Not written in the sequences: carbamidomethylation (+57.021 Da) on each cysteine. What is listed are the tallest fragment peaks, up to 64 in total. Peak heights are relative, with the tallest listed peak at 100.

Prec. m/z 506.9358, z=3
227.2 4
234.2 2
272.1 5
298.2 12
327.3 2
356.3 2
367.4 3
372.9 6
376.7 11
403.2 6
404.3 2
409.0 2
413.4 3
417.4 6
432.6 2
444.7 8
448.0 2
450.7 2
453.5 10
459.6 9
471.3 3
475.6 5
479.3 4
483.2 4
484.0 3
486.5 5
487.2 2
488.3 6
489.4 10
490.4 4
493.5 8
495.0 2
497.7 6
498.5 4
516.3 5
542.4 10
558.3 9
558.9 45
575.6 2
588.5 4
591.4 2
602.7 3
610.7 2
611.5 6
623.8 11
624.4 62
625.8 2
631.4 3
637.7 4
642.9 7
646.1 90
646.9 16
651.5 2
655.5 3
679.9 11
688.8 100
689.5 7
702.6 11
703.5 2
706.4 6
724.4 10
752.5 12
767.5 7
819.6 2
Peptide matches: {"AAEMLDK[Label:13C(6)15N(2)]PIEDLR[Label:13C(6)15N(4)]": 0.99}
Molecular formula: C52[13C]12H109N11[15N]6O22S
Bonds covered: 11 of 12
Protein's organism: Staphylococcus aureus
Observed mass: 1517.786 Da
Stretches of unproven order: L12-R13
Assignments:
227.2 4 ?
234.2 2 ?
272.1 5 ?
298.2 12 y_2
327.3 2 ?
356.3 2 ?
367.4 3 ?
372.9 6 ?
376.7 11 y_6^2
403.2 6 b_4
404.3 2 b_4 M+1
409.0 2 ?
413.4 3 y_3
417.4 6 ?
432.6 2 ?
444.7 8 y_7^2
448.0 2 ?
450.7 2 ?
453.5 10 ?
459.6 9 ?
471.3 3 ?
475.6 5 ?
479.3 4 ?
483.2 4 ?
484.0 3 ?
486.5 5 ?
487.2 2 ?
488.3 6 ?
489.4 10 b_9^2
490.4 4 ?
493.5 8 y_8-H2O^2
495.0 2 ?
497.7 6 ?
498.5 4 ?
516.3 5 b_5
542.4 10 y_4
558.3 9 ?
558.9 45 y_9^2
575.6 2 ?
588.5 4 ?
591.4 2 ?
602.7 3 ?
610.7 2 ?
611.5 6 ?
623.8 11 ?
624.4 62 y_10^2
625.8 2 ?
631.4 3 b_6
637.7 4 ?
642.9 7 ?
646.1 90 ?
646.9 16 ?
651.5 2 ?
655.5 3 y_5
679.9 11 y_11-H2O^2
688.8 100 y_11^2
689.5 7 ?
702.6 11 ?
703.5 2 ?
706.4 6 ?
724.4 10 y_12^2
752.5 12 y_6
767.5 7 b_7
819.6 2 ?

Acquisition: Material from Staphylococcus aureus subsp. aureus str. Newman was analysed. Digestion enzyme: trypsin. Precursors were fragmented using CID. Fragments were measured at unit resolution, so match them within 0.5 m/z.